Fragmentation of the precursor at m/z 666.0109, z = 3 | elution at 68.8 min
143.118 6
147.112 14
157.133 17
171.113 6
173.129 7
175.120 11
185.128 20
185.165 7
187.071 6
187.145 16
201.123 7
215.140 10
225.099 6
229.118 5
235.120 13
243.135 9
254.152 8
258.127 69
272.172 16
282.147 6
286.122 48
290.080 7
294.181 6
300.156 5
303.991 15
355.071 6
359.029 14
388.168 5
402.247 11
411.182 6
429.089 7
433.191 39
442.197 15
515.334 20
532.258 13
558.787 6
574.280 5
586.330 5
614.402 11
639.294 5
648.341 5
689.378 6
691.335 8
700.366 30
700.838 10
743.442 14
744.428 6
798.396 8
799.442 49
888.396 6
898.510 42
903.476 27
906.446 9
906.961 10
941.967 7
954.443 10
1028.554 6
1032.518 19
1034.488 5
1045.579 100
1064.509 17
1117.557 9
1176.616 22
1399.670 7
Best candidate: LAADLLPHTPSMTSSEVAR - highly likely
Mods: none
Error: +0.7 ppm
Backbone bonds with an ion: 6 of 18
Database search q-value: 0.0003
Protein match: FAST kinase domain-containing protein 4 (TBRG4, Q3SZK4)
Position in protein: 317-335
Protein's organism: Bos taurus
Neutral mass: 1995.011 Da
Stretches of unproven order: A3-L6, P7-T9, P10-T13, S14-A18
What each peak is:
143.118 6 ?
147.112 14 ?
157.133 17 a2
171.113 6 ?
173.129 7 ?
175.120 11 y1
185.128 20 b2
185.165 7 ?
187.071 6 ?
187.145 16 ?
201.123 7 ?
215.140 10 ?
225.099 6 ?
229.118 5 ?
235.120 13 ?
243.135 9 ?
254.152 8 ?
258.127 69 ?
272.172 16 ?
282.147 6 ?
286.122 48 ?
290.080 7 ?
294.181 6 ?
300.156 5 ?
303.991 15 ?
355.071 6 ?
359.029 14 ?
388.168 5 ?
402.247 11 ?
411.182 6 ?
429.089 7 ?
433.191 39 ?
442.197 15 ?
515.334 20 ?
532.258 13 ?
558.787 6 ?
574.280 5 y11-H2O++
586.330 5 ?
614.402 11 ?
639.294 5 ?
648.341 5 y6
689.378 6 ?
691.335 8 y13-H2O++
700.366 30 ?
700.838 10 ?
743.442 14 ?
744.428 6 ?
798.396 8 ?
799.442 49 ?
888.396 6 ?
898.510 42 ?
903.476 27 ?
906.446 9 y17++
906.961 10 ?
941.967 7 y18++
954.443 10 ?
1028.554 6 ?
1032.518 19 ?
1034.488 5 ?
1045.579 100 ?
1064.509 17 y10
1117.557 9 ?
1176.616 22 ?
1399.670 7 y13

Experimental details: Sample origin: Bos taurus. The sample: material: testes parenchyma. Proteins were cut into peptides with trypsin. The mass spectrometer used was Q Exactive, with HCD as the fragmentation method.